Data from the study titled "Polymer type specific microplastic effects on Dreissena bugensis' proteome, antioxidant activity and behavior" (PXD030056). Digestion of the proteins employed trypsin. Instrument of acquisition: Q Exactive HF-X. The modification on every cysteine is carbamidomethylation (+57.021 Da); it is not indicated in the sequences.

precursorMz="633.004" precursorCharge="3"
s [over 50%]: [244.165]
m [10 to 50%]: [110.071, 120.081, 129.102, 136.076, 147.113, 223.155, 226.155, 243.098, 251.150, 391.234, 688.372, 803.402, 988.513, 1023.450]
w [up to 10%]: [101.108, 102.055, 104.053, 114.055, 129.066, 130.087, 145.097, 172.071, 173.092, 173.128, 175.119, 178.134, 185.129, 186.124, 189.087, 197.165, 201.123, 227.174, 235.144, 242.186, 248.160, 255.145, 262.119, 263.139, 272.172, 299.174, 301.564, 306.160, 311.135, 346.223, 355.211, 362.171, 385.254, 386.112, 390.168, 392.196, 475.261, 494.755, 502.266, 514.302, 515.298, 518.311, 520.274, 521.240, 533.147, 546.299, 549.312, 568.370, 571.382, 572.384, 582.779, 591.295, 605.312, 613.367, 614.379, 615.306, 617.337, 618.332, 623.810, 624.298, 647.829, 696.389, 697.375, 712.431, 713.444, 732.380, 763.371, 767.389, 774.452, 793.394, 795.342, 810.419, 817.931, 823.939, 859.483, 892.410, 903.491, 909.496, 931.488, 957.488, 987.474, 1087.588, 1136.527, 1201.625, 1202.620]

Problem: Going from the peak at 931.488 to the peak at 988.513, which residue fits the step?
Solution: The spacing comes out at 57.025. That corresponds to glycine (G), residue mass 57.021.

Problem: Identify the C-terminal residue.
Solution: Residue: arginine (R).

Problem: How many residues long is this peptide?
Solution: Number of residues: 18.

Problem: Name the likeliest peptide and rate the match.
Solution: HILANFNVGKDAAAVNSR, confident, 99%

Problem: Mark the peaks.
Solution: 223.155 is a2; 110.071 is H immonium; 120.081 is F immonium; 988.513 is y10; 803.402 is y8; 251.150 is b2; 688.372 is y7; 175.119 is y1; 823.939 is y16^2; 617.337 is y6; 546.299 is y5; 696.389 is b6; 767.389 is y15^2; 549.312 is b5; 810.419 is b7; 346.223 is b3-H2O; 1087.588 is y11; 931.488 is y9; 101.108 is K immonium; 475.261 is y4; 909.496 is b8; 605.312 is b11^2; 494.755 is y10^2; 1202.620 is y12 isotope; 1201.625 is y12; 793.394 is b7-NH3

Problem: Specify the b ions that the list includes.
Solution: b2, b5, b6, b7, b8 and b11.